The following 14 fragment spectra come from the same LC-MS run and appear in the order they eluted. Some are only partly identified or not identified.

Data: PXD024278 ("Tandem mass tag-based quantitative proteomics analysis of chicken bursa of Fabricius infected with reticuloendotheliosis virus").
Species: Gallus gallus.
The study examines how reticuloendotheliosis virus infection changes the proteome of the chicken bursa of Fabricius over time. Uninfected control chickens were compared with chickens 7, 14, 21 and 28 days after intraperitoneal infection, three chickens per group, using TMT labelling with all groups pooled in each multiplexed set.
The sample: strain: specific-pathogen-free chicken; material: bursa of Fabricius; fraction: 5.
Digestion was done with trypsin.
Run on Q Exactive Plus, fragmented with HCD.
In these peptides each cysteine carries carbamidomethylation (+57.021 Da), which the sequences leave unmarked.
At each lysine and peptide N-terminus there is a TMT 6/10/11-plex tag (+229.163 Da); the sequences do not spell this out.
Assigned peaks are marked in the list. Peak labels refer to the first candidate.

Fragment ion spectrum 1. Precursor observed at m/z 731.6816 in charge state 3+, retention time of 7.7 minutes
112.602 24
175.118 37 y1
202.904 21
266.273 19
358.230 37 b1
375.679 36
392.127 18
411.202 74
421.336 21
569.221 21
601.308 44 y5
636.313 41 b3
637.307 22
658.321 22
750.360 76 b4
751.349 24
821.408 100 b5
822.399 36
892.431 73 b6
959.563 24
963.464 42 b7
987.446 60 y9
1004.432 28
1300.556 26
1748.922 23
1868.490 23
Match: QYDNAAANQNSNATSHTR isolated at M+1
Confidence in the match: very strong, 99%
Modifications: only the fixed ones | Matched intensity: 53% | Cleavages seen: 9 of 17 | From protein: USP6 N-terminal-like protein (USP6NL, A0A8V0XMV9) | Location: 491-508 | Protein's organism: Gallus gallus | Precursor neutral mass: 2192.023 Da (M+1 peak)

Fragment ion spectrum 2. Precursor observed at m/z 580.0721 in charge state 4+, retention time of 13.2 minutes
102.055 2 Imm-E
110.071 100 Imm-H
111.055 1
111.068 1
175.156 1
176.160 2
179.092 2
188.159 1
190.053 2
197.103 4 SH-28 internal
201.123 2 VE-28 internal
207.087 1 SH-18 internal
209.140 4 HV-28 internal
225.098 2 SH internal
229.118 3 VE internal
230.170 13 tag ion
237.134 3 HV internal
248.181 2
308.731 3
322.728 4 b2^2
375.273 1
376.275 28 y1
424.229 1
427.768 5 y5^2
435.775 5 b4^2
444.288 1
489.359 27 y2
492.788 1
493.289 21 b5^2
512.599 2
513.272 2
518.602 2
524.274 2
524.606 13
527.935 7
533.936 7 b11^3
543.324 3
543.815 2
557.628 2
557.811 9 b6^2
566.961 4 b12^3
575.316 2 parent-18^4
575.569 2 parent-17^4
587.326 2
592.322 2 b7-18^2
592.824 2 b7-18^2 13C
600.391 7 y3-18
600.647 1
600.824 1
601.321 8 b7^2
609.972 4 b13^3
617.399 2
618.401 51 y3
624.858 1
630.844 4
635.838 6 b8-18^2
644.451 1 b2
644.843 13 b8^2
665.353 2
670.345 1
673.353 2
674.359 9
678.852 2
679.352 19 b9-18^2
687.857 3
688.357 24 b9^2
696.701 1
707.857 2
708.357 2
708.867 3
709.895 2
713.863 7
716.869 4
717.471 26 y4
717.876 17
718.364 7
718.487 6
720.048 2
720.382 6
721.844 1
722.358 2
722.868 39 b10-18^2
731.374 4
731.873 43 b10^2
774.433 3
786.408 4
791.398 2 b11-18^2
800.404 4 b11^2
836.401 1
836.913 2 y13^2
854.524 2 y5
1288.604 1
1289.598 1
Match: GKPEDESSSSHVEIK isolated at M+1
Confidence in the match: very strong, 99%
Modifications: only the fixed ones | Matched intensity: 75% | Cleavages seen: 12 of 14 | From protein: Family with sequence similarity 129 member A (FAM129A, A0A8V0YCB0) | Location: 1122-1136 | Protein's organism: Gallus gallus | Precursor neutral mass: 2316.259 Da (M+1 peak)

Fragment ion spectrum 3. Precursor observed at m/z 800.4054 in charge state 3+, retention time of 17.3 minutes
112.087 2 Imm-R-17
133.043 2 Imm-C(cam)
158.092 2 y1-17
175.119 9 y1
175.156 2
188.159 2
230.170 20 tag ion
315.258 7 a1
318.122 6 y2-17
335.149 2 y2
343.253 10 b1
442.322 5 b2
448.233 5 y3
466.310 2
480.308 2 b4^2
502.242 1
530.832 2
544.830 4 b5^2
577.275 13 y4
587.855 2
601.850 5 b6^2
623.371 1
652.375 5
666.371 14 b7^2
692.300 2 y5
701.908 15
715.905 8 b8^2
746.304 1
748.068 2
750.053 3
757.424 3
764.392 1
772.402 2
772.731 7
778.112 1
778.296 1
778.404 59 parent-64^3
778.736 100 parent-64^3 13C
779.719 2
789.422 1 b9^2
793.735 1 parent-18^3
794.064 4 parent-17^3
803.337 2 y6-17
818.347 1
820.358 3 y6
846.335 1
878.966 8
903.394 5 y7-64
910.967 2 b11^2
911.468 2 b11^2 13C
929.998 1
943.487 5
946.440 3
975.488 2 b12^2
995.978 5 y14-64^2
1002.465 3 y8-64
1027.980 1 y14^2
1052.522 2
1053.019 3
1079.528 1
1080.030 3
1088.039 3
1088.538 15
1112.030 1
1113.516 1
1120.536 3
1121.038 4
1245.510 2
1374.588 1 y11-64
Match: IVCKENEVM[Oxidation]QDEICR isolated at M+2
Confidence in the match: very strong, 99%
Modifications: oxidation on M9 | Matched intensity: 73% | Cleavages seen: 13 of 14 | From protein: Microfibril associated protein 5 (MFAP5, A0A8V0ZJH0) | Location: 134-148 | Protein's organism: Gallus gallus | Precursor neutral mass: 2398.194 Da (M+2 peak)

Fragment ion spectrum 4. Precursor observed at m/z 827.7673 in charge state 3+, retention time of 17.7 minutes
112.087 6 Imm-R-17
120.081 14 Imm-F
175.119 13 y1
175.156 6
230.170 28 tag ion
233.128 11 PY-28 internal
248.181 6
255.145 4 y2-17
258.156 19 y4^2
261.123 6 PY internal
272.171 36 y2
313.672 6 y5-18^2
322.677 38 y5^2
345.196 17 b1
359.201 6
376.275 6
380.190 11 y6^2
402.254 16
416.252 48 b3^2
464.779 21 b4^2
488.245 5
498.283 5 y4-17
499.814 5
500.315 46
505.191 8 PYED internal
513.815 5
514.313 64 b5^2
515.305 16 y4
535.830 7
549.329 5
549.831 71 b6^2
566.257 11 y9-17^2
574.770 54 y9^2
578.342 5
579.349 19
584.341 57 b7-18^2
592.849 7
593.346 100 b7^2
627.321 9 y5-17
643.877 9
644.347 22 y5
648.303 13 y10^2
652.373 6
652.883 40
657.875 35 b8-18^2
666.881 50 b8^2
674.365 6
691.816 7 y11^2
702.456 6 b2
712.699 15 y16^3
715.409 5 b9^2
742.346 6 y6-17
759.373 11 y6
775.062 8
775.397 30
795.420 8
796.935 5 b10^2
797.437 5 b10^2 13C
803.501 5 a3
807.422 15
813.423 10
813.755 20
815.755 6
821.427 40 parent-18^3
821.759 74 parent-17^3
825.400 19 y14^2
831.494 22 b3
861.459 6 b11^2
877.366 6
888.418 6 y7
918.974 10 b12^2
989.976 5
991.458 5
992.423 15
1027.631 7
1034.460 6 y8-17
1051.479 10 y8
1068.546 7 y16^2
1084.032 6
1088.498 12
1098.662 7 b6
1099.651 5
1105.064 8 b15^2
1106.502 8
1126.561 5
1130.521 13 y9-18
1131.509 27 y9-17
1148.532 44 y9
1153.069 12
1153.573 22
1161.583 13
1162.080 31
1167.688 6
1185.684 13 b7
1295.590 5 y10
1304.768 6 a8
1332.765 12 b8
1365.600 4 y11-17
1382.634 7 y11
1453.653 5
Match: DKEPVASFPYEDESRPR isolated at M+1
Confidence in the match: very strong, 99%
Modifications: only the fixed ones | Matched intensity: 72% | Cleavages seen: 15 of 16 | From protein: Splicing factor 45 (RBM17, A0A8V0XUL9) | Location: 185-201 | Protein's organism: Gallus gallus | Precursor neutral mass: 2480.280 Da (M+1 peak)

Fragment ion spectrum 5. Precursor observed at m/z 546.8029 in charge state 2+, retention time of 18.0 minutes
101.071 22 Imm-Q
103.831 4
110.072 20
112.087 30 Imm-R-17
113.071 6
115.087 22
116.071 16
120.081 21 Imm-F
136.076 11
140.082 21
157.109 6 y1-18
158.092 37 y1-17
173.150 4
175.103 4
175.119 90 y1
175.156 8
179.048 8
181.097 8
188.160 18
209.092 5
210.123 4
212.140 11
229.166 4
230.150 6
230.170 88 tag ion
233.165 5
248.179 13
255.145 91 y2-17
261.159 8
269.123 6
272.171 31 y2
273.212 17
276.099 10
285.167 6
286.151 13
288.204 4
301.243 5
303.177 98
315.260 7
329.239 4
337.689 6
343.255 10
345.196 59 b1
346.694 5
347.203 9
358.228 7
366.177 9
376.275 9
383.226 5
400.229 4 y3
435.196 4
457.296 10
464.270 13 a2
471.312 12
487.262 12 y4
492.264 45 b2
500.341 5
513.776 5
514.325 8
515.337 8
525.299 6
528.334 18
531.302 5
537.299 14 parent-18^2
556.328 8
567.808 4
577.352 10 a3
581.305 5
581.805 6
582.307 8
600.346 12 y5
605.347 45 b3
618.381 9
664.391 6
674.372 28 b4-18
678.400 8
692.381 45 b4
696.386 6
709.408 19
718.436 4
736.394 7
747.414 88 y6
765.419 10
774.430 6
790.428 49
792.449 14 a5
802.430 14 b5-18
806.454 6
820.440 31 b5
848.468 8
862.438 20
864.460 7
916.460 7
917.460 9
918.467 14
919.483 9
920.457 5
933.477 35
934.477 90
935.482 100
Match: DFLSQPR isolated at M+1
Confidence in the match: strong, 90%
Modifications: only the fixed ones | Matched intensity: 46% | Cleavages seen: 6 of 6 | Precursor neutral mass: 1091.591 Da (M+1 peak)

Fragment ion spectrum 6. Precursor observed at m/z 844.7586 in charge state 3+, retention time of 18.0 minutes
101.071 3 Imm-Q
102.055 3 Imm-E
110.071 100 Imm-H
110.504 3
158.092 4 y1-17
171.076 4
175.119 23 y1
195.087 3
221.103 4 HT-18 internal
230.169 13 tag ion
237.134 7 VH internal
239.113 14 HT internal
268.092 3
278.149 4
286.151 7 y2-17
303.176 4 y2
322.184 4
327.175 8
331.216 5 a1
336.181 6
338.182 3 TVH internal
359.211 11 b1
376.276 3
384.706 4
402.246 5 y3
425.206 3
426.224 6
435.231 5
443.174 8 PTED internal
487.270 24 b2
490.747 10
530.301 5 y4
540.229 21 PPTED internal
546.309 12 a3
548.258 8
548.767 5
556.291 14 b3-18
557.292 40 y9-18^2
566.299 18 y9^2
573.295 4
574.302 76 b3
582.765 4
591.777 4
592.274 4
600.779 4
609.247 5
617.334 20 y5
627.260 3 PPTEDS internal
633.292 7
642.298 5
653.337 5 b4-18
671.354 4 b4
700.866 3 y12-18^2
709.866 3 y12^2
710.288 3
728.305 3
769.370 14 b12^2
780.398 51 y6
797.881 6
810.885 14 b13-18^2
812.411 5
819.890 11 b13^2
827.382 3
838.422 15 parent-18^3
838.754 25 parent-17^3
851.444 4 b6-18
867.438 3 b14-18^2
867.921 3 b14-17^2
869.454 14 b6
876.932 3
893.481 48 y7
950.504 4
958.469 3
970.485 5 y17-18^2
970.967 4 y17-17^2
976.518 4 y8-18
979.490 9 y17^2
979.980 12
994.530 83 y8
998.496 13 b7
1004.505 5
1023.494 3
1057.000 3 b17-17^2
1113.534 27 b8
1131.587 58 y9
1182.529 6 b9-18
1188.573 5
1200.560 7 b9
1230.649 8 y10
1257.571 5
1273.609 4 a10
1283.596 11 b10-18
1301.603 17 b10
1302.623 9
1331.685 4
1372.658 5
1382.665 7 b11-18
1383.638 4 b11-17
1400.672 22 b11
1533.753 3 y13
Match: EQSPPTEDSTVHTIYSQVQR isolated at M+1
Confidence in the match: very strong, 99%
Modifications: only the fixed ones | Matched intensity: 83% | Cleavages seen: 18 of 19 | Precursor neutral mass: 2531.254 Da (M+1 peak)

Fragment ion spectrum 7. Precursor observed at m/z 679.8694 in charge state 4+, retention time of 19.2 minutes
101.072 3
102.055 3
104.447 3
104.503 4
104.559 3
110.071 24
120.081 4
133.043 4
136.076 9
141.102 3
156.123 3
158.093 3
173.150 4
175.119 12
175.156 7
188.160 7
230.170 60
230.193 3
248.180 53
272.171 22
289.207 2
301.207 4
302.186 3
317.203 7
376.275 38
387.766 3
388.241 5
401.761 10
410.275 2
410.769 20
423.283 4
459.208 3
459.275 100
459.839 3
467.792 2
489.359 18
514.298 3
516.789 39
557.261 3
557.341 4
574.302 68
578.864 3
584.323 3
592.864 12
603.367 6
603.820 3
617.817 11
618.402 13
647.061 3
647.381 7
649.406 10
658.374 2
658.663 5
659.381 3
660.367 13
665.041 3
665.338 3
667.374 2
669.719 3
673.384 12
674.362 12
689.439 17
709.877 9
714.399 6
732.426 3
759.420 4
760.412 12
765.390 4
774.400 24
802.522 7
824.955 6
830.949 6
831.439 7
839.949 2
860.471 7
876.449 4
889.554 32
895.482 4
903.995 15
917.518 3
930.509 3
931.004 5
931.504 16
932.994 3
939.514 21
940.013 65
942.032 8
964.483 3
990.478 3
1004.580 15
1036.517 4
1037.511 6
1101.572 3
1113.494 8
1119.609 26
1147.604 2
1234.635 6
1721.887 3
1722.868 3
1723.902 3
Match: no reliable match
Precursor neutral mass: 2715.448 Da

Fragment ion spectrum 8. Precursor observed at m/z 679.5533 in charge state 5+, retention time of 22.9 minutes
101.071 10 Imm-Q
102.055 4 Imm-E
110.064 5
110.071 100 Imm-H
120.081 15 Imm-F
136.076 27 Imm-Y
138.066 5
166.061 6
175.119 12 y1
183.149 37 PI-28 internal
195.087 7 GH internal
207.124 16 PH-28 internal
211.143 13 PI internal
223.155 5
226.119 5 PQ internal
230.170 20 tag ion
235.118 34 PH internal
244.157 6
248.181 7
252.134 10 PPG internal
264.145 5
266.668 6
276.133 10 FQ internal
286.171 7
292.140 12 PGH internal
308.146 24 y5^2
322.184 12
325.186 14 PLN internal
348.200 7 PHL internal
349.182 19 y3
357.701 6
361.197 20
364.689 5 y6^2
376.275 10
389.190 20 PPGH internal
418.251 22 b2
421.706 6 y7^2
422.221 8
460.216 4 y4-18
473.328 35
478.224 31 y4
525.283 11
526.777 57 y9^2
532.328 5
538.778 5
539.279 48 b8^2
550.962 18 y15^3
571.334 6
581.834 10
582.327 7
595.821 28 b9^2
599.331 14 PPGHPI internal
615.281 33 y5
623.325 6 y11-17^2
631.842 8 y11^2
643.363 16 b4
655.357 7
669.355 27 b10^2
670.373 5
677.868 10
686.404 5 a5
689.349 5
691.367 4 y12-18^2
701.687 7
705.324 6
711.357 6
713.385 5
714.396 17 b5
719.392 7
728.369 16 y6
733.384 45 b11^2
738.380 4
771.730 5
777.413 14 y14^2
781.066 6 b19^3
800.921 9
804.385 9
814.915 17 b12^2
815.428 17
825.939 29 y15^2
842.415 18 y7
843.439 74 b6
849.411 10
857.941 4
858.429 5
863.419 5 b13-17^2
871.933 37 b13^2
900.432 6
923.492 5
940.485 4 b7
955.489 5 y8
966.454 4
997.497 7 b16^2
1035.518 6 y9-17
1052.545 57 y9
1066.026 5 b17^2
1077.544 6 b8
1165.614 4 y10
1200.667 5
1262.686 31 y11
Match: TSPQAEPHLFQYNPPGHPIPLNLHESSR isolated at M+1
Confidence in the match: very strong, 99%
Modifications: only the fixed ones | Matched intensity: 78% | Cleavages seen: 23 of 27 | From protein: Nuclear receptor corepressor 2 (NCOR2, A0A8V1A155) | Location: 1055-1082 | Protein's organism: Gallus gallus | Precursor neutral mass: 3392.730 Da (M+1 peak)

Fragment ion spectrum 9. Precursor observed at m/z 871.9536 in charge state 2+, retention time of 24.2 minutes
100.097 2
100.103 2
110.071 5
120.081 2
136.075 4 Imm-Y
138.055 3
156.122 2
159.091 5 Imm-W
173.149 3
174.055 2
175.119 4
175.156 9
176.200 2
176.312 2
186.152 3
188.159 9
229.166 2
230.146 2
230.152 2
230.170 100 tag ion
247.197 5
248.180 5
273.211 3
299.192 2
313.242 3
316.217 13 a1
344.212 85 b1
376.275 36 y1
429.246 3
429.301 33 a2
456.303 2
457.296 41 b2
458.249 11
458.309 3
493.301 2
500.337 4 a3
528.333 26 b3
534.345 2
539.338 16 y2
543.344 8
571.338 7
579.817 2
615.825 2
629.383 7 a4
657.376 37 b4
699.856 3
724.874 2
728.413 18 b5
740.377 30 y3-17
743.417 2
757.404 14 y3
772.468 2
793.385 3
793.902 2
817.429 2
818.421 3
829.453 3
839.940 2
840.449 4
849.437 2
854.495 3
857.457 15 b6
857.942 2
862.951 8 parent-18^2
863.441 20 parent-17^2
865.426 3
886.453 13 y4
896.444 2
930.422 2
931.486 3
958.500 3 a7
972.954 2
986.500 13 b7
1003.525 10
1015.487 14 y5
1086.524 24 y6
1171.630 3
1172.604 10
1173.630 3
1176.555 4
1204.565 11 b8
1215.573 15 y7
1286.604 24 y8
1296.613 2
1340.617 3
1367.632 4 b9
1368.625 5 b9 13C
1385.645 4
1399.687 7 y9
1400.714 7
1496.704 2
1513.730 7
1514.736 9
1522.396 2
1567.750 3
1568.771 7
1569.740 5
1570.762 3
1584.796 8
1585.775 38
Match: NIAEAEEW[Dioxidation]YK
Confidence in the match: strong, 90%
Modifications: dioxidation on W8 | Matched intensity: 69% | Cleavages seen: 9 of 9 | Precursor neutral mass: 1741.893 Da

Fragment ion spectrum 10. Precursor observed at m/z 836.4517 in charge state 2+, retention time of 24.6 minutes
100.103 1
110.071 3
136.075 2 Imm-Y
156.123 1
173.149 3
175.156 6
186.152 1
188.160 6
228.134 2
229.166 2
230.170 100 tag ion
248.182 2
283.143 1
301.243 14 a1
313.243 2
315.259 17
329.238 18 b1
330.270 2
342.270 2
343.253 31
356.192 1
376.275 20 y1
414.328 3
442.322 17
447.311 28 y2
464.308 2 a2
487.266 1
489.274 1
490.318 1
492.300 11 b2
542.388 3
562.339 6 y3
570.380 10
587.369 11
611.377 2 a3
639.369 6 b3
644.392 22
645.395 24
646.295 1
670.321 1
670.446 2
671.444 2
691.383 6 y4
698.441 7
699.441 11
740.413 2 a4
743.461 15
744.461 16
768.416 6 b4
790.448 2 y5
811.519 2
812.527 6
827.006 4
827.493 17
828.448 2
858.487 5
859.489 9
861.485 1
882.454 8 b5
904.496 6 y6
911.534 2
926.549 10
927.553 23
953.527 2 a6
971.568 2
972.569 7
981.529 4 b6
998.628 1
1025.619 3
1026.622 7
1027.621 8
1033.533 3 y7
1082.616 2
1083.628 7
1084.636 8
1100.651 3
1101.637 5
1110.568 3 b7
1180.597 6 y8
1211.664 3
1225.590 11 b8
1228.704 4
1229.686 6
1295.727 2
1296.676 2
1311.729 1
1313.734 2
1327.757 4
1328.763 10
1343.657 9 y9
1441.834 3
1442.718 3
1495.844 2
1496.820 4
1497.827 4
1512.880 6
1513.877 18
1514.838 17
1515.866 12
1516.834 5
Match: VYFENVEDAK
Confidence in the match: very strong, 99%
Modifications: only the fixed ones | Matched intensity: 37% | Cleavages seen: 9 of 9 | Precursor neutral mass: 1670.889 Da

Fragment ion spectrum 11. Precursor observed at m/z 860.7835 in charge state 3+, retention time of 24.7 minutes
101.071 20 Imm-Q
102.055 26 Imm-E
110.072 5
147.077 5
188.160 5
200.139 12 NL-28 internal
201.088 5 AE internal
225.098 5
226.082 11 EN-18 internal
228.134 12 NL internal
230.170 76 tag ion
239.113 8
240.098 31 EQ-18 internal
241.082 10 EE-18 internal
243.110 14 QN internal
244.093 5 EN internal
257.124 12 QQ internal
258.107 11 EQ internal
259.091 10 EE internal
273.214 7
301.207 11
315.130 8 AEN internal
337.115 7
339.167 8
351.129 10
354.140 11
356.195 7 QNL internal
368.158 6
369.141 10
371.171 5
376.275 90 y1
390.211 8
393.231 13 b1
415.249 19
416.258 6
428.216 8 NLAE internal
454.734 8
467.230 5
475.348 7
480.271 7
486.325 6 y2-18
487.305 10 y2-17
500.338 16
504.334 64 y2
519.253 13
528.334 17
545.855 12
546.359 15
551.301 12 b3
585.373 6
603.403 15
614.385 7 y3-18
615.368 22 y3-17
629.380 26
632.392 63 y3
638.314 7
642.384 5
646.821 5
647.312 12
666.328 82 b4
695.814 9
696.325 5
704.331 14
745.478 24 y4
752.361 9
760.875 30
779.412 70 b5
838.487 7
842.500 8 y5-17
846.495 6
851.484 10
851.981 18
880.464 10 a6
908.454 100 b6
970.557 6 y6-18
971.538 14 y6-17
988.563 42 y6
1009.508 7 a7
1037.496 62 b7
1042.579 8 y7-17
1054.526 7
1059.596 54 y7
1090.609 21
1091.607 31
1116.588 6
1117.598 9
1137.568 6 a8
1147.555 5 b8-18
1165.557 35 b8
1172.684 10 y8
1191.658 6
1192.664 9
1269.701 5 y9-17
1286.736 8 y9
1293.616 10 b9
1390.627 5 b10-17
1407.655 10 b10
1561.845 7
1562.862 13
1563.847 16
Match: YSADLEEQQNLAENLQQK isolated at M+1
Confidence in the match: very strong, 99%
Modifications: only the fixed ones | Matched intensity: 68% | Cleavages seen: 15 of 17 | From protein: Golgin B1 (GOLGB1, A0A8V0XQ47) | Location: 2663-2680 | Protein's organism: Gallus gallus | Precursor neutral mass: 2579.329 Da (M+1 peak)

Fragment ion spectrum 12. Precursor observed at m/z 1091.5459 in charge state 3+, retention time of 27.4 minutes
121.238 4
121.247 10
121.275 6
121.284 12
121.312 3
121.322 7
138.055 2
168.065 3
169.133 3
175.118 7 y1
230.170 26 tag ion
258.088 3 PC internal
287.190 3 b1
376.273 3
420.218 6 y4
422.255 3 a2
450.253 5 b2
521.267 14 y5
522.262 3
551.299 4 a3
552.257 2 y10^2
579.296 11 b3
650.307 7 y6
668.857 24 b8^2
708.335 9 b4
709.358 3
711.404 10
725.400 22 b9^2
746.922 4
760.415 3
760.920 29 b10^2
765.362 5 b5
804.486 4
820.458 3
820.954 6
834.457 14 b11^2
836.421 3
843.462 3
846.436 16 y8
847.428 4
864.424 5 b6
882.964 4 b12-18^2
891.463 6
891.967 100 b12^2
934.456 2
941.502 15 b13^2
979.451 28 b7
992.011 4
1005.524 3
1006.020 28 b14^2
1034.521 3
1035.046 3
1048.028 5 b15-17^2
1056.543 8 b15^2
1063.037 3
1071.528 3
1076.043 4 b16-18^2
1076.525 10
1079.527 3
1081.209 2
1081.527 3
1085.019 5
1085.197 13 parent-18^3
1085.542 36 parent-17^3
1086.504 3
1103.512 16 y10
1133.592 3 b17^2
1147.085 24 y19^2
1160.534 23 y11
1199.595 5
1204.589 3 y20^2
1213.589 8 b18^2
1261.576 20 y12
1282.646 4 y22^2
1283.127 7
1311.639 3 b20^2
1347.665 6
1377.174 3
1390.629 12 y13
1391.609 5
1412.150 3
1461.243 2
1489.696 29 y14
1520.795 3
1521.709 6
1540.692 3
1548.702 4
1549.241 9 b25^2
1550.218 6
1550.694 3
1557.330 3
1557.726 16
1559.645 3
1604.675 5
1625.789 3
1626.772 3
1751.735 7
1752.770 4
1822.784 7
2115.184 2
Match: GYEEGVDKLAFDVETGPCPVETSGTR isolated at M+1
Confidence in the match: very strong, 99%
Modifications: only the fixed ones | Matched intensity: 70% | Cleavages seen: 22 of 25 | Precursor neutral mass: 3271.616 Da (M+1 peak)

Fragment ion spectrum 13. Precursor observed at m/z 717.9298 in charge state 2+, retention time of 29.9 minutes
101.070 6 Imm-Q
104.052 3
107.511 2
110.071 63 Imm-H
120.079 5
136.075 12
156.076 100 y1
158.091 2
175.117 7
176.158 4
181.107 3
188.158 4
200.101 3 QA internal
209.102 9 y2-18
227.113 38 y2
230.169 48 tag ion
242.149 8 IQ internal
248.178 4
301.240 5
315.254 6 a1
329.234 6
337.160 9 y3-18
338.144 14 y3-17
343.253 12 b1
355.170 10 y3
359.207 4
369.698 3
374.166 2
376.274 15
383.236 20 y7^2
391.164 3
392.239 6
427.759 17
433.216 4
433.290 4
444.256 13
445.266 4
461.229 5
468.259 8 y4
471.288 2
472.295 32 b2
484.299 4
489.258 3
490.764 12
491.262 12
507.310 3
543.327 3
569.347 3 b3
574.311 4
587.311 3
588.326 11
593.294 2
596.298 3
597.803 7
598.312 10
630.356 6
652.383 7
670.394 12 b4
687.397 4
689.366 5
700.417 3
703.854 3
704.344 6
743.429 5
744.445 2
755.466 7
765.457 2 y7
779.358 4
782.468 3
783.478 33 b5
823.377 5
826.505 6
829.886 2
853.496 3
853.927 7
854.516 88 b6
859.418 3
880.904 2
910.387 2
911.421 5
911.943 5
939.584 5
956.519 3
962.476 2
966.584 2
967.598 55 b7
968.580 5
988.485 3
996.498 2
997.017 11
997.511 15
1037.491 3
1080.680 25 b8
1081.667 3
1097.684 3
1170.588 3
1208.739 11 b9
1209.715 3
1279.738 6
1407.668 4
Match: LEPTLAIIQAH
Confidence in the match: very strong, 99%
Modifications: only the fixed ones | Matched intensity: 61% | Cleavages seen: 10 of 10 | From protein: Monofunctional C1-tetrahydrofolate synthase, mitochondrial (MTHFD1L, A0A8V0XSP4) | Location: 60-70 | Protein's organism: Gallus gallus | Precursor neutral mass: 1433.845 Da

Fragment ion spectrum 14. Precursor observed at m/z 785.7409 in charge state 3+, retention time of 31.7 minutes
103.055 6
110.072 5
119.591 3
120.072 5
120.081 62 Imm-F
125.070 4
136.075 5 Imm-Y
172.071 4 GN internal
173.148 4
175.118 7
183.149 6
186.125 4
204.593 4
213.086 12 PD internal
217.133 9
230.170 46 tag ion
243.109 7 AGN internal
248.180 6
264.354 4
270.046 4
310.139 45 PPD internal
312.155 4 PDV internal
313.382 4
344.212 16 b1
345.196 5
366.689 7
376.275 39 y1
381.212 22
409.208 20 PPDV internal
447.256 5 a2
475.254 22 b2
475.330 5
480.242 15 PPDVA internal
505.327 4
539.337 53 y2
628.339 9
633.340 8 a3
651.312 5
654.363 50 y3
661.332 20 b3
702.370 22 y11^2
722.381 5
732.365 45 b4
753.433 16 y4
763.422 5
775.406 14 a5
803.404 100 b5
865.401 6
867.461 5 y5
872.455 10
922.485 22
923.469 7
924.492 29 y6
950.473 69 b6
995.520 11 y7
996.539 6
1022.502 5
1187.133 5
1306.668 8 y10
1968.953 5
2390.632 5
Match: NMWAAFPPDVAGNVDYK isolated at M+2
Confidence in the match: very strong, 99%
Modifications: only the fixed ones | Matched intensity: 78% | Cleavages seen: 14 of 16 | Precursor neutral mass: 2354.201 Da (M+2 peak)